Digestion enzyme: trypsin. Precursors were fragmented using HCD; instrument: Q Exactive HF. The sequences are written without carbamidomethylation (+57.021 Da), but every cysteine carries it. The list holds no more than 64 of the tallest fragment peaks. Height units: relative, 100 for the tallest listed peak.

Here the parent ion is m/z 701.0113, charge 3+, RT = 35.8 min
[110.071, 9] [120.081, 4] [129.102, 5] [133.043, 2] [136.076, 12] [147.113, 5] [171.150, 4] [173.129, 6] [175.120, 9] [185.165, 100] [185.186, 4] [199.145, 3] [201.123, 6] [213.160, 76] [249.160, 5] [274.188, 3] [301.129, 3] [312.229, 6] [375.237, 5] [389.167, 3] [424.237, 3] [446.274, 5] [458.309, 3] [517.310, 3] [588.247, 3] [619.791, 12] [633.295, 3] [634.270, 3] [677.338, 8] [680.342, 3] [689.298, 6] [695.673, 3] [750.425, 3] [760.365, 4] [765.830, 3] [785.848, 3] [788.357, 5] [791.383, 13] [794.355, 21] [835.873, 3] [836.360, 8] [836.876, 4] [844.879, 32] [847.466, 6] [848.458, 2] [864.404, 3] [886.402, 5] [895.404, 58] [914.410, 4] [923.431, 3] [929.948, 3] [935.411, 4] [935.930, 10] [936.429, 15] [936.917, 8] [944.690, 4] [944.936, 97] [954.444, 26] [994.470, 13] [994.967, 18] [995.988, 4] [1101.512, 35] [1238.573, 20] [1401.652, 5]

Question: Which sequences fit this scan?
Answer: IVVTTGEYHFYNCAATVR (99%)

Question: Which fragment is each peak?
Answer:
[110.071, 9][H immonium] [120.081, 4][F immonium] [129.102, 5][unassigned] [133.043, 2][C(cam) immonium] [136.076, 12][Y immonium] [147.113, 5][unassigned] [171.150, 4][int(VV-28)] [173.129, 6][int(VT-28)] [175.120, 9][y1] [185.165, 100][a2] [185.186, 4][unassigned] [199.145, 3][int(VV)] [201.123, 6][int(VT)] [213.160, 76][b2] [249.160, 5][unassigned] [274.188, 3][y2] [301.129, 3][int(YH)] [312.229, 6][b3] [375.237, 5][y3] [389.167, 3][int(TTGE)] [424.237, 3][unassigned] [446.274, 5][y4] [458.309, 3][unassigned] [517.310, 3][y5] [588.247, 3][unassigned] [619.791, 12][y10^2+] [633.295, 3][unassigned] [634.270, 3][unassigned] [677.338, 8][y6] [680.342, 3][unassigned] [689.298, 6][unassigned] [695.673, 3][unassigned] [750.425, 3][unassigned] [760.365, 4][unassigned] [765.830, 3][unassigned] [785.848, 3][y13-17^2+] [788.357, 5][unassigned] [791.383, 13][y7] [794.355, 21][y13^2+] [835.873, 3][y14-18^2+] [836.360, 8][y14-17^2+] [836.876, 4][unassigned] [844.879, 32][y14^2+] [847.466, 6][unassigned] [848.458, 2][unassigned] [864.404, 3][unassigned] [886.402, 5][y15-18^2+] [895.404, 58][y15^2+] [914.410, 4][unassigned] [923.431, 3][unassigned] [929.948, 3][unassigned] [935.411, 4][unassigned] [935.930, 10][y16-18^2+] [936.429, 15][y8-18] [936.917, 8][unassigned] [944.690, 4][unassigned] [944.936, 97][y16^2+] [954.444, 26][y8] [994.470, 13][y17^2+] [994.967, 18][y17^2+ isotope] [995.988, 4][unassigned] [1101.512, 35][y9] [1238.573, 20][y10] [1401.652, 5][y11]

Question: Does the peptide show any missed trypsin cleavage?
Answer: None present.